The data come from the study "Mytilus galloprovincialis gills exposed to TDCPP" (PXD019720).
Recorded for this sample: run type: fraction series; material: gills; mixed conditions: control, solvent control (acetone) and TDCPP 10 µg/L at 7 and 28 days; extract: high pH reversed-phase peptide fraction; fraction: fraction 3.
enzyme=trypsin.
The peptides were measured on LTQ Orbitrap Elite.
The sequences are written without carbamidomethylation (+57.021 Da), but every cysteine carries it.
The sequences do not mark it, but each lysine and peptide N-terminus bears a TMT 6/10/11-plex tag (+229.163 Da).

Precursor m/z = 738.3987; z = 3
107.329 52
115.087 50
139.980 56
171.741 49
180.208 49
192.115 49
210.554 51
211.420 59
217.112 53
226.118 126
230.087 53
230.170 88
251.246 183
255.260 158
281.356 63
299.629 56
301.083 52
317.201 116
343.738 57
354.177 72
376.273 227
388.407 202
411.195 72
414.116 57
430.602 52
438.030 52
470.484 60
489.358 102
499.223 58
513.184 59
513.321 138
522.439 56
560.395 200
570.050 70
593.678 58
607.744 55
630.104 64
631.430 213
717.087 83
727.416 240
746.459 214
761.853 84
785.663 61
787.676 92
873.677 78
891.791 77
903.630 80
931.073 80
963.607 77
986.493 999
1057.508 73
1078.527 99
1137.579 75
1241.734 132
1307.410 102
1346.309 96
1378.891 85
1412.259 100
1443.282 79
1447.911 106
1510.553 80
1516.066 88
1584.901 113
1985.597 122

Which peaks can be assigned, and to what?
y1 +K at 376.273, y2 +L at 489.358, y3 +A at 560.395, y4 +A at 631.430, y5 +D at 746.459, b1 +S at 317.201, b3 +PV at 513.321, b5 +VD at 727.416, b8 +SGD at 986.493, int PQQ at 354.177, cleaved tag at 230.170

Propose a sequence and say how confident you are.
SPVVDSGDPQQQDAALK (confident, 99%)